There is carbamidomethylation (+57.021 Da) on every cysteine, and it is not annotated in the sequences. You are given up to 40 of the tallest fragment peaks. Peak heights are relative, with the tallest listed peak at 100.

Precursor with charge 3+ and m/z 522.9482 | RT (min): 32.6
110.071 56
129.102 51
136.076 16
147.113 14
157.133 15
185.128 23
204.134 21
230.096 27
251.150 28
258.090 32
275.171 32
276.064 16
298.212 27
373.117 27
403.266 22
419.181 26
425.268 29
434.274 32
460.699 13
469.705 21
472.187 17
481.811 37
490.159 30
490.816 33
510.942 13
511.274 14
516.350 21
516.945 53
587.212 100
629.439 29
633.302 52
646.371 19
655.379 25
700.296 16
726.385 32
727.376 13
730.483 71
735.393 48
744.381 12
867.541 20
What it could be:
1. PCDVDIHTLIKAGK, probability 99%
PTMs: only the fixed ones; Molecular formula: C68H115N19O21S; Calculated monoisotopic mass: 1565.8236 Da; Mass error: -0.5 ppm; Matched intensity: 84%; Backbone bonds with an ion: 13 of 13
Peak labels:
147.113	y1
204.134	y2
275.171	y3
403.266	y4
516.350	y5
629.439	y6
730.483	y7
867.541	y8
434.274	y8^2
490.816	y9^2
655.379	y12^2
735.393	y13^2
258.090	b2
373.117	b3
472.187	b4
587.212	b5
700.296	b6
419.181	b7^2
469.705	b8^2
129.102	y1-H2O
425.268	y8-H2O^2
481.811	y9-H2O^2
646.371	y12-H2O^2
726.385	y13-H2O^2
460.699	b8-H2O^2
230.096	a2
516.945	prec-H2O^3
251.150	internal-IH
276.064	internal-CD
490.159	internal-CDVD
110.071	imm. H

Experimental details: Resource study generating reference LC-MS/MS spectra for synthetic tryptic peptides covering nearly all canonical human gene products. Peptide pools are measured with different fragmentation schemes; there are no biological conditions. Fragmentation = HCD. The peptides are synthetic standards.